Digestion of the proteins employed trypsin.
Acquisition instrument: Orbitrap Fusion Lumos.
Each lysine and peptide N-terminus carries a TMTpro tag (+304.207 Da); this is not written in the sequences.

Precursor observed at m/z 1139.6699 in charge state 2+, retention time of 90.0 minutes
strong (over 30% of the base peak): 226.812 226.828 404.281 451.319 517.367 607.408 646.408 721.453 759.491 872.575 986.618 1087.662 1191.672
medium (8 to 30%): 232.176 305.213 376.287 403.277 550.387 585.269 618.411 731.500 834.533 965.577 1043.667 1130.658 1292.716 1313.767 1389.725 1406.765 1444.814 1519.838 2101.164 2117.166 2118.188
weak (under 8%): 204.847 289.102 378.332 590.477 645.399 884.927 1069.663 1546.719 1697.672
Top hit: VLELINTPEMLNGVK
Certainty: high
PTMs: only the fixed ones; Precursor error: -0.5 ppm; Cleavages seen: 13 of 14
Assignments:
y1 451.319
y2 550.387
y3 607.408
y4 721.453
y5 834.533
y6 965.577
y8 1191.672
y9 1292.716
y10 1406.765
y11 1519.838
b1 404.281
b2 517.367
b3 646.408
b4 759.491
b5 872.575
b6 986.618
b7 1087.662
b9 1313.767
b10 1444.814
y10-17 1389.725
b7-18 1069.663
a1 376.287
a3 618.411
a4 731.500
p-18^2+ 1130.658
internal-PEMLN 585.269
tag ion 305.213